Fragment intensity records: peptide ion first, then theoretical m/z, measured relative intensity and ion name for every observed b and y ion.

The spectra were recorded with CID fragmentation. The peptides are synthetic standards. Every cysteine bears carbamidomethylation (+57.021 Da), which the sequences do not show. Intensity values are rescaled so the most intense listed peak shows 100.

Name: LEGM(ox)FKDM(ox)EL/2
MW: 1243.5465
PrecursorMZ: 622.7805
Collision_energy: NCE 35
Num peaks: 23
243.13 42 b_2
261.14 3 y_2
300.16 8 b_3
326.15 1 y_5^2
408.18 7 y_3
419.19 1 b_7^2
447.19 18 b_4
473.21 1 y_7^2
492.71 11 b_8^2
501.72 24 y_8^2
523.21 7 y_4
557.23 97 b_9^2
566.24 32 y_9^2
594.26 14 b_5
651.30 23 y_5
722.35 9 b_6
798.37 35 y_6
837.38 10 b_7
945.41 6 y_7
984.42 30 b_8
1002.43 100 y_8
1113.46 8 b_9
1131.47 6 y_9

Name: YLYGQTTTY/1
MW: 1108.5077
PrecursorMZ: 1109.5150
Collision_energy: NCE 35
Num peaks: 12
384.18 3 y_3
440.22 8 b_3
485.22 3 y_4
497.24 4 b_4
613.28 11 y_5
625.30 43 b_5
670.30 22 y_6
726.35 60 b_6
827.39 45 b_7
833.37 100 y_7
928.44 85 b_8
946.45 6 y_8

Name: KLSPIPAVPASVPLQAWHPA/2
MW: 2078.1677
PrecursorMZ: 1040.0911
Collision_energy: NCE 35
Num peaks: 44
324.17 2 y_3
329.22 1 b_3
426.27 1 b_4
510.25 1 y_4
531.32 2 b_11^2
539.36 11 b_5
553.29 3 y_10^2
581.28 5 y_5
629.38 3 b_13^2
636.41 2 b_6
637.34 2 y_12^2
707.45 7 b_7
709.34 3 y_6
722.39 3 y_14^2
770.92 6 y_15^2
785.47 9 b_16^2
806.51 33 b_8
822.43 7 y_7
827.46 3 y_16^2
875.99 13 y_17^2
878.51 9 b_17^2
919.48 26 y_8
919.50 26 y_18^2
947.04 100 b_18^2
974.60 8 b_10
995.57 65 b_19^2
1018.55 10 y_9
1061.64 3 b_11
1105.58 1 y_10
1160.70 24 b_12
1176.62 3 y_11
1257.76 1 b_13
1273.67 63 y_12
1370.84 4 b_14
1372.74 9 y_13
1443.77 3 y_14
1498.90 5 b_15
1540.83 24 y_15
1569.94 7 b_16
1653.91 1 y_16
1750.96 4 y_17
1756.02 17 b_17
1838.00 1 y_18
1893.07 3 b_18

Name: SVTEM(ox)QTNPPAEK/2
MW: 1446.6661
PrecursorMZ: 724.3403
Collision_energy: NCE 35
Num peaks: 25
276.16 3 y_2
288.16 1 b_3
347.19 1 y_3
417.20 1 b_4
442.73 1 y_8^2
444.25 6 y_4
516.24 2 y_9^2
541.30 100 y_5
564.23 1 b_5
580.77 3 y_10^2
631.29 34 y_11^2
655.34 11 y_6
680.82 1 y_12^2
692.29 9 b_6
756.39 7 y_7
793.34 5 b_7
884.45 5 y_8
907.38 43 b_8
1004.44 4 b_9
1031.48 8 y_9
1101.49 1 b_10
1160.53 2 y_10
1172.53 7 b_11
1261.57 2 y_11
1301.57 6 b_12

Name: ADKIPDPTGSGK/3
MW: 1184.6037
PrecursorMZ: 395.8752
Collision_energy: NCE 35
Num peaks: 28
147.11 1 y_1
187.07 14 b_2
204.13 1 y_2
225.12 1 y_5^2
263.16 2 b_5^2
273.65 100 y_6^2
291.17 2 y_3
315.17 5 b_3
320.67 96 b_6^2
331.16 2 y_7^2
348.19 22 y_4
369.20 9 b_7^2
379.69 11 y_8^2
419.72 17 b_8^2
428.25 31 b_4
436.23 4 y_9^2
448.23 1 b_9^2
449.24 11 y_5
500.28 25 y_10^2
520.26 3 b_11^2
525.30 1 b_5
546.29 46 y_6
557.79 15 y_11^2
640.33 46 b_6
661.32 2 y_7
737.38 1 b_7
758.37 1 y_8
871.45 1 y_9

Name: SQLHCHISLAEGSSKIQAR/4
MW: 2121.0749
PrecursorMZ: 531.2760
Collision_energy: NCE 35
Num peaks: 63
175.12 1 y_1
216.10 9 b_2
244.15 1 y_4^2
246.16 2 y_2
255.11 1 b_6^3
308.20 2 y_5^2
329.18 2 b_3
349.52 1 y_10^3
351.72 3 y_6^2
359.52 1 b_9^3
374.21 9 y_3
382.17 16 b_6^2
383.19 2 b_10^3
387.22 1 y_11^3
395.23 2 y_7^2
416.23 3 y_12^3
423.74 21 y_8^2
438.71 18 b_7^2
445.22 1 b_12^3
453.92 3 y_13^3
466.24 5 b_4
474.23 5 b_13^3
482.23 14 b_8^2
487.30 15 y_4
488.26 16 y_9^2
499.61 4 y_14^3
503.24 3 b_14^3
523.78 26 y_10^2
538.77 2 b_9^2
552.95 20 y_15^3
574.29 6 b_10^2
580.33 15 y_11^2
598.64 30 y_16^3
615.39 11 y_5
623.84 100 y_12^2
626.27 4 b_5
626.32 4 b_17^3
636.34 59 y_17^3
638.81 7 b_11^2
649.99 1 b_18^3
667.32 4 b_12^2
679.02 1 y_18^3
680.38 14 y_13^2
702.43 5 y_6
710.84 3 b_13^2
748.91 5 y_14^2
754.35 1 b_14^2
763.33 16 b_6
789.46 1 y_7
818.40 3 b_15^2
828.93 9 y_15^2
846.48 3 y_8
876.41 1 b_7
897.46 1 y_16^2
963.45 1 b_8
975.52 1 y_9
1046.56 1 y_10
1076.53 1 b_9
1147.57 1 b_10
1246.68 1 y_12
1276.61 1 b_11
1333.63 1 b_12
1507.70 1 b_14

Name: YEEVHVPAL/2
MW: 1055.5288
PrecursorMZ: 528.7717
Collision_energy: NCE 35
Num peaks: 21
203.14 9 y_2
293.11 62 b_2
300.19 67 y_3
318.20 1 y_6^2
329.65 1 b_5^2
379.18 3 b_6^2
382.72 1 y_7^2
399.26 19 y_4
422.16 14 b_3
427.71 13 b_7^2
447.24 4 y_8^2
463.22 95 b_8^2
521.22 7 b_4
536.32 9 y_5
635.39 18 y_6
658.28 18 b_5
757.35 100 b_6
764.43 100 y_7
854.40 10 b_7
893.47 10 y_8
925.44 51 b_8